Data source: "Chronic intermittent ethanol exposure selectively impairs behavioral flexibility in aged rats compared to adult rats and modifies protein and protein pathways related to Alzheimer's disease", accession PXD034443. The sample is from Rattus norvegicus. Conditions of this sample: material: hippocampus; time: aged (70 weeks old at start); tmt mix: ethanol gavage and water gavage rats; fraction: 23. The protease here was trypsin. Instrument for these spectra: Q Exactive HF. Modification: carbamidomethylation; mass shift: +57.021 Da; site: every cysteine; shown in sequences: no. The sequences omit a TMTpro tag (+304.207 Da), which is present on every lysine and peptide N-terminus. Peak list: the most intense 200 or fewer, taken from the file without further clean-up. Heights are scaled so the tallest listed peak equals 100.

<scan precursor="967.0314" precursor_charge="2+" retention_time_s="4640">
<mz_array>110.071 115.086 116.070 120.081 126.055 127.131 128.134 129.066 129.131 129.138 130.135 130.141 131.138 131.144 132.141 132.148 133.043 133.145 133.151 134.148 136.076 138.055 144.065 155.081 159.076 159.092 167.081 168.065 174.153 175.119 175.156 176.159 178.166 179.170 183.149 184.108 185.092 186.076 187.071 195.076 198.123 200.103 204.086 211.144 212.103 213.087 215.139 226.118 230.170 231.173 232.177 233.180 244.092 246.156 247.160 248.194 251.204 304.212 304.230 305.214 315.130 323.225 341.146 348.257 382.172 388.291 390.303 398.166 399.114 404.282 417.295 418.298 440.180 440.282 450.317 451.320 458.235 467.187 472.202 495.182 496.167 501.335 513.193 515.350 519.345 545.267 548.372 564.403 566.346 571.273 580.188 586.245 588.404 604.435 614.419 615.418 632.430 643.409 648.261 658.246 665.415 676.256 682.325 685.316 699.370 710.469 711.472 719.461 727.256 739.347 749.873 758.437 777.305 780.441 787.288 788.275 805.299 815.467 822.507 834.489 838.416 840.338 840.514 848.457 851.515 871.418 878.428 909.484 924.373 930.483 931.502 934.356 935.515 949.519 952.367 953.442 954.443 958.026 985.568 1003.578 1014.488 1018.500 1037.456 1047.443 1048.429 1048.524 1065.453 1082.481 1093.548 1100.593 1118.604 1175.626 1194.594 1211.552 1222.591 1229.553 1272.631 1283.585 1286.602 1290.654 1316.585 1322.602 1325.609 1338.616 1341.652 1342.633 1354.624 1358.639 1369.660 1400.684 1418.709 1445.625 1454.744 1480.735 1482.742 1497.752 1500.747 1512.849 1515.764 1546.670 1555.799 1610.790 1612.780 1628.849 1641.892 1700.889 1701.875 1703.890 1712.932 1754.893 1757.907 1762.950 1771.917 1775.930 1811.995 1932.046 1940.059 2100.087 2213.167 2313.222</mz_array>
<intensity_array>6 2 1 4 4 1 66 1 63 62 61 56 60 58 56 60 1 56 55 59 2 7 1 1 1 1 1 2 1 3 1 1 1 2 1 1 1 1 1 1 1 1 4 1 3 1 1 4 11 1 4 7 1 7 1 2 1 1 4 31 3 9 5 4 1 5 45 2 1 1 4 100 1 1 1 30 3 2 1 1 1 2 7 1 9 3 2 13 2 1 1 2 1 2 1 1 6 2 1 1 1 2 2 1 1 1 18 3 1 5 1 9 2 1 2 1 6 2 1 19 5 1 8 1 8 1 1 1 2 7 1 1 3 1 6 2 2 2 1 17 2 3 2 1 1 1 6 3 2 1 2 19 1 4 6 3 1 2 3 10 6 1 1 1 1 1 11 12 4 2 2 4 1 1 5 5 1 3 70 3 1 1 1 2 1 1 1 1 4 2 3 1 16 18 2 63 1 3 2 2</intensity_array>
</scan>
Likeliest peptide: IPQDGDYEFLK - 0.99
Calculated monoisotopic mass: 1932.0490 Da; Backbone bonds with an ion: 10 of 10; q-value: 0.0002; Protein: non-specific serine/threonine protein kinase (Stk4, A0A8I5Y708); Residues: 514-524; Taxon: Rattus norvegicus; Order taken from the database: none
Ion assignments: 120.081 (imm(F)) | 127.131 (tag reporter) | 128.134 (tag reporter) | 129.131 (tag reporter) | 129.138 (tag reporter) | 130.135 (tag reporter) | 130.141 (tag reporter) | 131.138 (tag reporter) | 131.144 (tag reporter) | 132.141 (tag reporter) | 132.148 (tag reporter) | 133.145 (tag reporter) | 133.151 (tag reporter) | 134.148 (tag reporter) | 136.076 (imm(Y)) | 198.123 (int(PQ-CO)) | 226.118 (int(PQ)) | 244.092 (int(QD)) | 305.214 (intact tag) | 341.146 (int(PQD)) | 390.303 (a1) | 398.166 (int(PQDG)) | 418.298 (b1) | 440.180 (int(YEF)) | 451.320 (y1) | 513.193 (int(PQDGD)) | 515.350 (b2) | 564.403 (y2) | 615.418 (a3) | 643.409 (b3) | 676.256 (int(PQDGDY)) | 711.472 (y3) | 749.873 (y10-NH3^2+) | 758.437 (b4) | 822.507 (y4-H2O) | 840.514 (y4) | 930.483 (b6) | 958.026 (precursor-H2O^2+) | 985.568 (y5-H2O) | 1003.578 (y5) | 1093.548 (b7) | 1100.593 (y6-H2O) | 1118.604 (y6) | 1175.626 (y7) | 1194.594 (a8) | 1222.591 (b8) | 1272.631 (y8-H2O) | 1290.654 (y8) | 1369.660 (b9) | 1418.709 (y9) | 1454.744 (a10) | 1482.742 (b10) | 1497.752 (y10-H2O) | 1515.764 (y10)